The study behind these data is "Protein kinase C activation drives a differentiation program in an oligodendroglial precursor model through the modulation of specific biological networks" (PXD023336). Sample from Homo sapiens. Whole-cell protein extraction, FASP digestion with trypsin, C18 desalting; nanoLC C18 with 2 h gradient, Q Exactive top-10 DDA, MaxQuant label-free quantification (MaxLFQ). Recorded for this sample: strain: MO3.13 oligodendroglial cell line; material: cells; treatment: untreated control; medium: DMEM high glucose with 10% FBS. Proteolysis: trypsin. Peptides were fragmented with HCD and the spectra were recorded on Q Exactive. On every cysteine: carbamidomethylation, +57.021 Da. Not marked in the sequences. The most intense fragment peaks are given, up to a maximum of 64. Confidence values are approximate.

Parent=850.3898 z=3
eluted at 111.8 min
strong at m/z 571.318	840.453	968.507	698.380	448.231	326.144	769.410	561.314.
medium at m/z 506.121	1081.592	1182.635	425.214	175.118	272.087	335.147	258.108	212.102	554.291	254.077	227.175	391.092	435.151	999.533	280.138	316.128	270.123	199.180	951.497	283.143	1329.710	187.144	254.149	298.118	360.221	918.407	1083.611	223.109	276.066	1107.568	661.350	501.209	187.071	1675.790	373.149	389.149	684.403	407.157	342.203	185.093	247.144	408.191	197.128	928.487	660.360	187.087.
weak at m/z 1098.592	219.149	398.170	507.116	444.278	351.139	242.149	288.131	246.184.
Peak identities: 175.118 [y1], 258.108 [b3], 280.138 [int AAH], 335.147 [y2], 373.149 [int GEW], 389.149 [int ICD], 391.092 [int CDD], 448.231 [y3], 501.209 [b5], 506.121 [int CDDD], 561.314 [y4], 698.380 [y5], 769.410 [y6], 840.453 [y7], 968.507 [y8], 1081.592 [y9], 1182.635 [y10], 1329.710 [y11]
Putative peptide: AGEWGTICDDDFTLQAAHILCR (confidence 0.99)
Modified residues: only the fixed ones
Calculated mass: 2548.1475 Da
Intensity explained: 45%
Bonds covered: 13 of 21
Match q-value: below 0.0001
Species: Homo sapiens
Neutral mass: 2548.148 Da